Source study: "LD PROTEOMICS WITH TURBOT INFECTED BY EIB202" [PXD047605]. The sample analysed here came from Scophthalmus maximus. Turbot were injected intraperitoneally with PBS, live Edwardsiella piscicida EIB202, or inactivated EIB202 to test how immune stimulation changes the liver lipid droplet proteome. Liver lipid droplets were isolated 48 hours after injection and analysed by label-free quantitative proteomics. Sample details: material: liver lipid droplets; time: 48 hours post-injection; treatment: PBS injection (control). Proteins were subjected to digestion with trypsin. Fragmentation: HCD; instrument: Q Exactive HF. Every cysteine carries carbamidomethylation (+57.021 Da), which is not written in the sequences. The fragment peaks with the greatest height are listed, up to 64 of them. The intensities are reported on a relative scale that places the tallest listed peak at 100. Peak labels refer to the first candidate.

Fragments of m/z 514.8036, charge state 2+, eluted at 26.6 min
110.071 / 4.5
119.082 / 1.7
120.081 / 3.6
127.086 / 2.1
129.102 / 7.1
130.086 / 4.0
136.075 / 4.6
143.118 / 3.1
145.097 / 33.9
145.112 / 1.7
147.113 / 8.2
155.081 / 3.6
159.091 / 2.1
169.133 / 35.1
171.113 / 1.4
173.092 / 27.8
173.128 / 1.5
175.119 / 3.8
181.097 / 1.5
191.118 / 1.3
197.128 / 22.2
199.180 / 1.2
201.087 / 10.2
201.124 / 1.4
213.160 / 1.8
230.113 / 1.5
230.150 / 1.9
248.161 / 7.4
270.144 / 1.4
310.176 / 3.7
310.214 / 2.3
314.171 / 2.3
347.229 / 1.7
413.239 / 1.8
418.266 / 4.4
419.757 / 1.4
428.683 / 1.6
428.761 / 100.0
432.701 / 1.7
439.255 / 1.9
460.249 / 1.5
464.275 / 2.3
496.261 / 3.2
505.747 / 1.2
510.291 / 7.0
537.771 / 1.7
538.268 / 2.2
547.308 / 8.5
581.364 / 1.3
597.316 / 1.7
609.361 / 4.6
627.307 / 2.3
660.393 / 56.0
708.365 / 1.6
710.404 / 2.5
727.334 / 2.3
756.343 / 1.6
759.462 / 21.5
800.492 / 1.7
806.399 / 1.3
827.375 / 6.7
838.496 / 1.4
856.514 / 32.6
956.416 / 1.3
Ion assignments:
- y1 +K, 147.11
- y2 +T, 248.16
- y3 +V, 347.23
- y4 +A, 418.27
- y5 +E, 547.31
- y6 +L, 660.39
- y7 +V, 759.46
- y8 +P, 856.51
- y8^2, 428.76
- y9^2 +A, 464.28
- b2 +TA, 173.09
- b3 +P, 270.14
- y1-H2O, 129.10
- y1-NH3, 130.09
- y2-H2O, 230.15
- y8-H2O, 838.50
- y8-H2O^2, 419.76
- b2-H2O, 155.08
- a2, 145.10
- internal AV-CO, 143.12
- internal PV-CO, 169.13
- internal AV, 171.11
- internal VT-CO, 173.13
- internal PV, 197.13
- internal EA, 201.09
- internal VT, 201.12
- internal VL, 213.16
- internal PVL, 310.21
- internal LEA, 314.17
- internal VLEA, 413.24
- internal PVLE, 439.26
- internal PVLEA, 510.29
- internal PVLEAV, 609.36
Putative peptide: TAPVLEAVTK
Probability correct: 99%
Calculated mass: 1027.5914 Da; Mass error: +1.2 ppm; Intensity explained: 86%; Residues whose order the peaks leave open: none